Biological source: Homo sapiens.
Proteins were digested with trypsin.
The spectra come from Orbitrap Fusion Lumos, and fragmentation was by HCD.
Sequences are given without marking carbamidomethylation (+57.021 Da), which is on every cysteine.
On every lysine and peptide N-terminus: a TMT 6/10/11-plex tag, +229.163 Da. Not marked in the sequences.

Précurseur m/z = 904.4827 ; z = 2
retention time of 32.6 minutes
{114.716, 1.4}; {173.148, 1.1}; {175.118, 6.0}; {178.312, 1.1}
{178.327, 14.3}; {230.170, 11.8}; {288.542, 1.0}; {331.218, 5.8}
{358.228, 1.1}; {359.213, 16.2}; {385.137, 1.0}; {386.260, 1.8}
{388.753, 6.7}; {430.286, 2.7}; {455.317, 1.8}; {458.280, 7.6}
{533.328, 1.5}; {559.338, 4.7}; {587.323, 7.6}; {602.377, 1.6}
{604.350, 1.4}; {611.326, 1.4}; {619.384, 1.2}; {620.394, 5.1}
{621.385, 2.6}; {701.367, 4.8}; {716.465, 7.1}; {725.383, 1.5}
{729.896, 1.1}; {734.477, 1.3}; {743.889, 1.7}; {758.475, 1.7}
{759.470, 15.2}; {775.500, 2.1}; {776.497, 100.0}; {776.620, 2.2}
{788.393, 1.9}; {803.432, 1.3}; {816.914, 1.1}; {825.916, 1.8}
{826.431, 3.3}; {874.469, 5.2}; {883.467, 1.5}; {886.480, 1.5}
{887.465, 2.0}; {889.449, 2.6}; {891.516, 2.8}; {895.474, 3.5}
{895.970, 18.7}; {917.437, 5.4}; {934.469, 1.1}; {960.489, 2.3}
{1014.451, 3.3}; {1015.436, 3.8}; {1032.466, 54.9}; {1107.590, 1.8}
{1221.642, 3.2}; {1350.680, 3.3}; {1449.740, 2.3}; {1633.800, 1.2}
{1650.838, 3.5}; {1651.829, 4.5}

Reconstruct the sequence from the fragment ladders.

A precursor at m/z 904.4827 with charge 2+ means a neutral mass of 1806.951 Da.

y series from the C-terminal end, starting value H2O + H+ (19.018):
y1 175.118: +156.100 = R
y 776.497: +601.379 = an unread stretch
y 891.516: +115.019 = D
y 1107.590: +216.074 = a gap that could be D + T, or E + S
y 1221.642: +114.052 = N
y 1350.680: +129.038 = E
y 1449.740: +99.060 = V
Remaining mass between the last y ion and MH+: 358.22 = E with the terminal +229.16

b series, N-terminal end first, starting from the mass of a proton (1.007):
b1 359.213: +358.206 = E with the terminal +229.16
b2 458.280: +99.067 = V
b3 587.323: +129.043 = E
b4 701.367: +114.044 = N
b5 788.393: +87.026 = S
b6 917.437: +129.044 = E
b7 1032.466: +115.029 = D

These singly charged ions give only part of the sequence: EVENSED(601.379 Da)R.

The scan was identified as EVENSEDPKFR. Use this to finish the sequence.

601.379 = PK[TMT6plex]F (calculated 601.379)
Whole peptide: calculated 1806.952 Da, measured 1806.951.

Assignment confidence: 99%
What each peak is: 175.118 -> y1 | 230.170 -> intact tag | 331.218 -> a1 | 359.213 -> b1 | 430.286 -> a2 | 455.317 -> PK internal | 458.280 -> b2 | 559.338 -> a3 | 587.323 -> b3 | 611.326 -> y8++ | 701.367 -> b4 | 725.383 -> y10++ | 743.889 -> b9++ | 759.470 -> y4-NH3 | 776.497 -> y4 | 788.393 -> b5 | 889.449 -> a6 | 891.516 -> y5 | 895.474 -> prec-H2O++ | 895.970 -> prec-NH3++ | 917.437 -> b6 | 1014.451 -> b7-H2O | 1015.436 -> b7-NH3 | 1032.466 -> b7 | 1107.590 -> y7 | 1221.642 -> y8 | 1350.680 -> y9 | 1449.740 -> y10